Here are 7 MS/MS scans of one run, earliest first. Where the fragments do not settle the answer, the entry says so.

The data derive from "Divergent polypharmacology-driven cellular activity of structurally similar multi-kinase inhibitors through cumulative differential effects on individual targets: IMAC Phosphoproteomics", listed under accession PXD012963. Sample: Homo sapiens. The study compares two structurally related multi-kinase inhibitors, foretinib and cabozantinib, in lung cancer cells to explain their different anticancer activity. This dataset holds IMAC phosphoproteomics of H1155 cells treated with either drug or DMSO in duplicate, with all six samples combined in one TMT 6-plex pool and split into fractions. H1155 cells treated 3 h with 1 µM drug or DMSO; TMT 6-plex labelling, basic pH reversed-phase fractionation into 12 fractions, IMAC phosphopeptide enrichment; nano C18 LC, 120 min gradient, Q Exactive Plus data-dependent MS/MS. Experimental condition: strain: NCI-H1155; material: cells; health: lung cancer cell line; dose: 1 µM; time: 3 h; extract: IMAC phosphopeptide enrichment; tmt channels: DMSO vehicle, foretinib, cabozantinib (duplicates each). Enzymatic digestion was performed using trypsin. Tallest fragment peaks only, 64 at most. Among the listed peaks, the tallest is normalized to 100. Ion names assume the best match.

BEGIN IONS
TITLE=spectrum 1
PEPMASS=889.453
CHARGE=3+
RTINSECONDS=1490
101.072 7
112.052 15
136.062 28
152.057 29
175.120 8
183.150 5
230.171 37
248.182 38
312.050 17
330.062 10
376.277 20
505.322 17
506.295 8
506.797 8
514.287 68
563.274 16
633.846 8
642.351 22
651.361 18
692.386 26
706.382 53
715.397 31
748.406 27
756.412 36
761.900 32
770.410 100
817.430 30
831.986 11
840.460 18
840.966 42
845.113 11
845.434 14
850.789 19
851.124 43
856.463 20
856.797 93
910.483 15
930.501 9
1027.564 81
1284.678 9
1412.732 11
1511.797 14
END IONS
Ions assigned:
y1 +K(tmt) 376.277
y2 +E 505.322
y5 +GGE 748.406
y8(2+) +PLS(ph) 563.274
b7(2+) 506.295
b10(2+) +ASN 642.351
b11(2+) +Q 706.382
b12(2+) +Q 770.410
y6-H3PO4 817.430
y8-H3PO4 1027.564
y8-H3PO4(2+) 514.287
b12-NH3(2+) 761.900
imm. Q 101.072
whole tag 230.171
b7(2+) 13C 506.797
Likeliest peptide: (tmt)-ARQPLSEASNQQPLS(ph)GGEEK(tmt) selected as M+2, probability 90%
Modified residues: a TMT 6/10/11-plex tag on the N-terminus, phosphorylation on S15 and a TMT 6/10/11-plex tag on K20
Taxon: Homo sapiens
Measured neutral mass: 2665.337 Da (M+2 peak)

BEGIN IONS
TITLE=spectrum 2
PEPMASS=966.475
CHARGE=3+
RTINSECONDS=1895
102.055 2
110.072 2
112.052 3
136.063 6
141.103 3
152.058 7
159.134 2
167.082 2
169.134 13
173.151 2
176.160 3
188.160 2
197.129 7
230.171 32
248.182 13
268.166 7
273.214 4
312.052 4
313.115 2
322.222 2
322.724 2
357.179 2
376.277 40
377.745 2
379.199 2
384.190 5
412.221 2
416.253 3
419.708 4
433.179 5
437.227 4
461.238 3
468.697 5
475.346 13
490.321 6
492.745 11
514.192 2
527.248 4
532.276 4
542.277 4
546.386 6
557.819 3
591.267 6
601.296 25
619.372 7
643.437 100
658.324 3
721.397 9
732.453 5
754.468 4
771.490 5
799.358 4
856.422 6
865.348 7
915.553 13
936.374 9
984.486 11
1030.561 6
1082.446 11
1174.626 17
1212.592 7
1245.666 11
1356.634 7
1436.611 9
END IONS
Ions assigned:
y1 +K[+229.1629] 376.277
y2 +V 475.346
y3 +A 546.386
y4 +P 643.437
y4(2+) 322.222
y5 +Q 771.490
y7 +GS 915.553
y10 +GSD 1174.626
y11 +A 1245.666
y13(2+) +PV 721.397
y5-NH3 754.468
a1 273.214
int. PV-CO 169.134
int. PV 197.129
int. PVA 268.166
int. QVE 357.179
int. PSAQ 384.190
int. PVAGS 412.221
int. PVAGSD 527.248
imm. E 102.055
whole tag 230.171
y4(2+) 13C 322.724
Likeliest peptide: [+229.1629]-AC[+58.0055]ASPSAQVEGS[+79.9663]PVAGSDGSQPAVK[+229.1629] selected as M+1, probability 50%; or [+229.1629]-AC[+58.0055]AS[+79.9663]PSAQVEGSPVAGSDGSQPAVK[+229.1629] selected as M+1, probability 30%; or [+229.1629]-AC[+58.0055]ASPS[+79.9663]AQVEGSPVAGSDGSQPAVK[+229.1629] selected as M+1, probability 10%
The peaks do not settle the modification site.
Taxon: Homo sapiens
Measured neutral mass: 2896.403 Da (M+1 peak)

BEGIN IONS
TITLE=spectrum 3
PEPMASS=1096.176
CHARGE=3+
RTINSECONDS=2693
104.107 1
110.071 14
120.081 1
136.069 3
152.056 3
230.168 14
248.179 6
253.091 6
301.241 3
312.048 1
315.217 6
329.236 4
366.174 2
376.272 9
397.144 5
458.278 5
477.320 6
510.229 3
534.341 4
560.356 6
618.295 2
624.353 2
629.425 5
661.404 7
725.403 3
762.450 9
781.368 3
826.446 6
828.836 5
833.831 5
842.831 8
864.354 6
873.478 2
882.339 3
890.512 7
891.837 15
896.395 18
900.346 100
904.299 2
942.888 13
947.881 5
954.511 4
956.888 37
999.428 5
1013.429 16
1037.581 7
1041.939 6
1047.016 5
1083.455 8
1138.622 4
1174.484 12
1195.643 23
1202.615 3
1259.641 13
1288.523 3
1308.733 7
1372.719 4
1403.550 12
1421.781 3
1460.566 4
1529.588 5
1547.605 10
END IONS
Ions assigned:
y1 +K[+229.1629] 376.272
y2 +T 477.320
y3 +M[+15.9949] 624.353
y4 +T 725.403
y5 +T 826.446
y6 +Q 954.511
y8 +TF 1202.615
y9 +G 1259.641
y10 +I 1372.719
b1 +[+229.1629]-V 329.236
b2 +E 458.278
y3-CH4SO 560.356
y4-CH4SO 661.404
y5-CH4SO 762.450
y6-CH4SO 890.512
y7-CH4SO 1037.581
y8-CH4SO 1138.622
y9-CH4SO 1195.643
y10-CH4SO 1308.733
b13-H2O(2+) 891.837
a1 301.241
imm. H 110.071
imm. F 120.081
whole tag 230.168
Likeliest peptide: [+229.1629]-VEC[+58.0055]YDYDNDGSHDLIGTFQTTM[+15.9949]TK[+229.1629] selected as M+1, probability 75%; or [+229.1629]-VEC[+58.0055]YDYDN[+0.9840]DGSHDLIGTFQTTM[+15.9949]TK[+229.1629], probability 10%
Deamidation and a 13C precursor both add about 1 Da.
Taxon: Homo sapiens
Measured neutral mass: 3285.506 Da (M+1 peak)

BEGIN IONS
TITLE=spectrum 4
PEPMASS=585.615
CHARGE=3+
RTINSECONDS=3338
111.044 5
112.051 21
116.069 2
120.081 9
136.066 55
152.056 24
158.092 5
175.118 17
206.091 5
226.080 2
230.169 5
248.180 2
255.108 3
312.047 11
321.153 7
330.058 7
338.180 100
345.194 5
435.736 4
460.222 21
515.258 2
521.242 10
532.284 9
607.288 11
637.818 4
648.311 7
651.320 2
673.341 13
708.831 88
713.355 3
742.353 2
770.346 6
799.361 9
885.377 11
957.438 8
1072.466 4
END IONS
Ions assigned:
y1 +R 175.118
y2 +Y 338.180
y5 +LFD 713.355
b1 +(tmt)-D 345.194
b2 +D 460.222
b3 +F 607.288
b4 +Y 770.346
b5 +D 885.377
b6(2+) +R 521.242
b8(2+) +LF 651.320
b9(2+) +D 708.831
y1-NH3 158.092
y2-NH3 321.153
a4 742.353
int. DRLF 532.284
imm. F 120.081
whole tag 230.169
Likeliest peptide: (tmt)-DDFYDRLFDYR selected as M+1, probability 99%
Modified residues: a TMT 6/10/11-plex tag on the N-terminus
Taxon: Homo sapiens
Measured neutral mass: 1753.823 Da (M+1 peak)

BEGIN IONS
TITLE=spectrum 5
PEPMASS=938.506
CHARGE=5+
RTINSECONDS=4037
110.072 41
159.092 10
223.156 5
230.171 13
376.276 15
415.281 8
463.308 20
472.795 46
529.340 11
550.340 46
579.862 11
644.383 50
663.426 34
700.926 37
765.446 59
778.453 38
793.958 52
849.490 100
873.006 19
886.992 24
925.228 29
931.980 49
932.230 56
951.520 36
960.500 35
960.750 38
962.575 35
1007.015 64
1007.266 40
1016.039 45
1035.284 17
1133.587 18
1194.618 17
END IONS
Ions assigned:
y1 +K(tmt) 376.276
y2 +S 463.308
y3 +S 550.340
y4 +L 663.426
y5 +D 778.453
y6 +A 849.490
y7 +I 962.575
b3(2+) +(tmt)-K(tmt)IE 415.281
b4(2+) +D 472.795
b5(2+) +L 529.340
b6(2+) +T 579.862
b7(2+) +E 644.383
b8(2+) +L 700.926
b9(2+) +E 765.446
b10(2+) +G 793.958
b11(2+) +W 886.992
b12(2+) +E 951.520
b13(2+) +E 1016.039
b16(2+) +LED 1194.618
imm. H 110.072
imm. W 159.092
whole tag 230.171
Likeliest peptide: (tmt)-K(tmt)IEDLTELEGWEELEDNEK(tmt)EQITQHIADLSSK(tmt) selected as M+2, probability 80%; or (tmt)-K(tmt)IEDLTELEGWEELEDN(deam)EK(tmt)EQITQHIADLSSK(tmt) selected as M+1, probability 10%
Deamidation and a 13C precursor both add about 1 Da.
Taxon: Homo sapiens
Measured neutral mass: 4687.494 Da (M+2 peak)

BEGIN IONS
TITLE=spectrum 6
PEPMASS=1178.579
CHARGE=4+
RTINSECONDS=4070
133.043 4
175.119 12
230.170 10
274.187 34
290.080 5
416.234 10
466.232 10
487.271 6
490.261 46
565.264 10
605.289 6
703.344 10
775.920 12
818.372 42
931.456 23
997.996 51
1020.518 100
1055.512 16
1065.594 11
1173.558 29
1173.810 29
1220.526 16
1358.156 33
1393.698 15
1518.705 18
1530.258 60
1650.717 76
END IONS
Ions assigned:
y1 +R 175.119
y2 +V 274.187
y4 +SE 490.261
y5 +D 605.289
y12(2+) 775.920
y16(2+) 997.996
y17(2+) +D 1055.512
b2 +[+229.1629]-GE 416.234
b3 +A 487.271
b5 +SE 703.344
b6 +D 818.372
b7 +L 931.456
parent-H2O(4+) 1173.810
whole tag 230.170
Likeliest peptide: [+229.1629]-GEASEDLC[+58.0055]EMALDPELLLLRDDGEEEFAGAK[+229.1629]LEDSEVR selected as M+1, probability 90%
Taxon: Homo sapiens
Measured neutral mass: 4710.287 Da (M+1 peak)

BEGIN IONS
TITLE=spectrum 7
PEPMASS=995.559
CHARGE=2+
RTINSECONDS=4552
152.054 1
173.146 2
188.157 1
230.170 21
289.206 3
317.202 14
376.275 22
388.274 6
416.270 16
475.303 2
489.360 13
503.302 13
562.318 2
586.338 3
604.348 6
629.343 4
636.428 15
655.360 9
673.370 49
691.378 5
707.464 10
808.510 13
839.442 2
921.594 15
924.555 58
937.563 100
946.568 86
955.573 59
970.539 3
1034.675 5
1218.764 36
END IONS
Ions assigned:
y1 +K(tmt) 376.275
y2 +L 489.360
y3 +F 636.428
y4 +A 707.464
y5 +T 808.510
y6 +L 921.594
y7 +I 1034.675
y9 +PS 1218.764
b1 +(tmt)-S 317.202
b2 +V 416.270
b3 +S 503.302
b4 +T 604.348
b4-H2O 586.338
b5-H3PO4 673.370
b8-H3PO4 970.539
a1 289.206
a2 388.274
a3 475.303
whole tag 230.170
Likeliest peptide: (tmt)-SVSTS(ph)PSILTAFLK(tmt) selected as M+1, probability 95%; or (tmt)-SVSTSPS(ph)ILTAFLK(tmt) selected as M+1, probability 5%
The peaks do not settle the modification site.
Modified residues: a TMT 6/10/11-plex tag on the N-terminus, phosphorylation on S5 and a TMT 6/10/11-plex tag on K14
Taxon: Homo sapiens
Measured neutral mass: 1989.103 Da (M+1 peak)